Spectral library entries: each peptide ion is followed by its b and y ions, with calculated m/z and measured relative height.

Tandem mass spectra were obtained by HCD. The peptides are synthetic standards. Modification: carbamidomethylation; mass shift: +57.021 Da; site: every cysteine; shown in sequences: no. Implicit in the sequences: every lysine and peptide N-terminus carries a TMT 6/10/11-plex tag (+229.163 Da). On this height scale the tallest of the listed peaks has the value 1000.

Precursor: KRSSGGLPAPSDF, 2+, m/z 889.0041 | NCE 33
[166.086] 30 <y1>
[281.113] 30 <y2>
[368.145] 40 <y3>
[465.198] 350 <y4>
[516.322] 60 <b6^2>
[536.235] 20 <y5>
[572.864] 160 <b7^2>
[587.428] 20 <b1>
[621.390] 150 <b8^2>
[633.288] 110 <y6>
[656.909] 370 <b9^2>
[705.435] 40 <b10^2>
[743.529] 10 <b2>
[746.372] 10 <y7>
[748.951] 90 <b11^2>
[806.465] 1000 <b12^2>
[917.593] 10 <b4>
[1031.636] 30 <b6>
[1144.720] 120 <b7>
[1190.580] 10 <y12>
[1241.773] 10 <b8>
[1312.810] 100 <b9>

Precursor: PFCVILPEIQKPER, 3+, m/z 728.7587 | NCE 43
[175.119] 510 <y1>
[304.162] 20 <y2>
[327.223] 40 <b1>
[379.740] 30 <y4^2>
[401.214] 330 <y3>
[443.769] 40 <y5^2>
[474.291] 440 <b2>
[500.311] 210 <y6^2>
[564.832] 10 <y7^2>
[613.359] 310 <y8^2>
[634.322] 1000 <b3>
[669.901] 80 <y9^2>
[726.443] 30 <y10^2>
[733.390] 970 <b4>
[758.472] 90 <y4>
[846.474] 520 <b5>
[886.531] 100 <y5>
[959.559] 170 <b6>
[999.615] 130 <y6>
[1005.579] 10 <b13^2>
[1128.657] 50 <y7>
[1185.654] 30 <b8>
[1225.710] 550 <y8>
[1338.794] 140 <y9>
[1451.878] 70 <y10>
[1550.947] 20 <y11>

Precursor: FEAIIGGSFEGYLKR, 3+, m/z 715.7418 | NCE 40
[175.119] 560 <y1>
[377.239] 310 <b1>
[433.276] 320 <y5^2>
[497.798] 70 <y6^2>
[506.281] 640 <b2>
[532.377] 70 <y2>
[577.318] 1000 <b3>
[643.359] 60 <y9^2>
[645.461] 70 <y3>
[671.869] 150 <y10^2>
[690.402] 910 <b4>
[728.411] 270 <y11^2>
[784.954] 100 <y12^2>
[803.486] 250 <b5>
[820.472] 170 <y13^2>
[860.508] 120 <b6>
[865.546] 280 <y5>
[884.993] 120 <y14^2>
[917.529] 200 <b7>
[986.053] 70 <b14^2>
[1004.561] 160 <b8>
[1141.657] 80 <y7>
[1228.689] 80 <y8>
[1280.672] 70 <b10>
[1285.710] 140 <y9>
[1342.732] 510 <y10>
[1455.816] 250 <y11>
[1568.900] 50 <y12>

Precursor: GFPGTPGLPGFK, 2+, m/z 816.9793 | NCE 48
[287.192] 1000 <b1>
[376.276] 250 <y1>
[434.260] 540 <b2>
[523.344] 70 <y2>
[531.313] 30 <b3>
[580.366] 100 <y3>
[588.334] 120 <b4>
[677.418] 430 <y4>
[689.382] 80 <b5>
[790.502] 20 <y5>
[843.456] 50 <b7>
[847.524] 10 <y6>
[944.577] 30 <y7>